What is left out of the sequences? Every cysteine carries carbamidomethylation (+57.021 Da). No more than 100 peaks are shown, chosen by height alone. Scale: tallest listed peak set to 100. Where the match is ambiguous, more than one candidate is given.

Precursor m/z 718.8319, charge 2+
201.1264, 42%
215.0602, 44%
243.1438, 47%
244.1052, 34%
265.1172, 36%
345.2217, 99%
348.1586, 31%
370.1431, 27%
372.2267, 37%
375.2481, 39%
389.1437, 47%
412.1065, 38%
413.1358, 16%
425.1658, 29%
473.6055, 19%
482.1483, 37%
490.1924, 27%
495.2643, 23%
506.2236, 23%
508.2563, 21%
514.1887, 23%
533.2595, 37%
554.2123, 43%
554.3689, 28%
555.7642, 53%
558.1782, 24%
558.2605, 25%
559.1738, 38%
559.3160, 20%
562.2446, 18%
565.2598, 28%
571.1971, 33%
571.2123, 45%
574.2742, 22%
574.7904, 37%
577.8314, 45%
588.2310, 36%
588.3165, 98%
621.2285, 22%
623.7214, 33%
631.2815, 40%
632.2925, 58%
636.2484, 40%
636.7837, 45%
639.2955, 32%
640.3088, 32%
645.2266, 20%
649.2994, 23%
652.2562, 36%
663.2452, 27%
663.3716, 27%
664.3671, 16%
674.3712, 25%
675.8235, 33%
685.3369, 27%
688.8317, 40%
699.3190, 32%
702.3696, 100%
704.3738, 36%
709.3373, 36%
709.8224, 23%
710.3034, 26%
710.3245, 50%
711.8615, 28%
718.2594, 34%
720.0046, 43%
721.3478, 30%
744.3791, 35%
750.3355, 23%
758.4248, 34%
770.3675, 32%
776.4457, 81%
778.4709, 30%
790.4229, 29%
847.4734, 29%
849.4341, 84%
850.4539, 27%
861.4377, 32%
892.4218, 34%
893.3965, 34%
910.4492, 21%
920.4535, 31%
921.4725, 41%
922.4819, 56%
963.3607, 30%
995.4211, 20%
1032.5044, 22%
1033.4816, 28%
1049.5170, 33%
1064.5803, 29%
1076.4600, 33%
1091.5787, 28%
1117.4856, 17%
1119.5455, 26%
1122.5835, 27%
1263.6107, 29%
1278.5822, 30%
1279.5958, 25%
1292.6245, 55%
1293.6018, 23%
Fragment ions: y(3) +IGR at 345.2217, y(5) +GW at 588.3165, y(6) +N at 702.3696, y(7) +F at 849.4341, y(8) +A at 920.4535, y(9) +E at 1049.5170, y(11) +DN at 1278.5822, b(6) at 588.2310, y(6)-NH3 at 685.3369, y(9)-NH3 at 1032.5044, y(11)-NH3 2+ at 631.2815, b(4)-H2O at 370.1431, b(6)-NH3 at 571.1971, p-H2O 2+ at 709.8224, p-NH3 2+ at 710.3245, y(11) isotope at 1279.5958
Candidates, best first:
* SADNEAFNGWIGR 99%
Modifications: none; Formula: C62H89N19O21; Theoretical neutral mass: 1435.6480 Da; Precursor mass error: +0.8 ppm; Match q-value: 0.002; Protein's organism: Caulobacter vibrioides; Measured neutral mass: 1435.649 Da; Peptide ends: one end was not made by the enzyme; Residues the ladder does not order: S1-A2, D3-N4, G9-W10, I11-R13

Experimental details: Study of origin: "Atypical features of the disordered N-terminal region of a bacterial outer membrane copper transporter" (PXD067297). The sample derives from Caulobacter vibrioides NA1000. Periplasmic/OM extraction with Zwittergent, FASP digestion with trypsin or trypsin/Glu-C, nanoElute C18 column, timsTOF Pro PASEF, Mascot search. The sample: strain: NA1000; medium: PYE. The digest was prepared with trypsin. Measured on timsTOF Pro.